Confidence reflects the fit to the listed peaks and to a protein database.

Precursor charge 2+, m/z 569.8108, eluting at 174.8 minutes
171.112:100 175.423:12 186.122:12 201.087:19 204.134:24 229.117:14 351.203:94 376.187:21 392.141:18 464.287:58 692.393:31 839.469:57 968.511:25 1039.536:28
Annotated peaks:
204.134 y2
351.203 y3
464.287 y4
692.393 y6
839.469 y7
968.511 y8
1039.536 y9
171.112 b2
186.122 y2-H2O
201.087 internal AE
229.117 internal DI
376.187 internal FDI
Hits:
  VAEFDIIFGK, 99%
Precursor mass error: +0.0 ppm | Share of listed intensity explained: 94% | Order not fixed by the main ion series: D5-I6, G9-K10

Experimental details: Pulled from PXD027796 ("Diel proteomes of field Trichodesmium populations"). Conditions of this sample: organism: Trichodesmium; material: colonies of mixed morphology; setting: open ocean surface, subtropical Atlantic; extract: SDS protein extract, tryptic digest. The digest was prepared with trypsin. Source instrument: Q Exactive HF.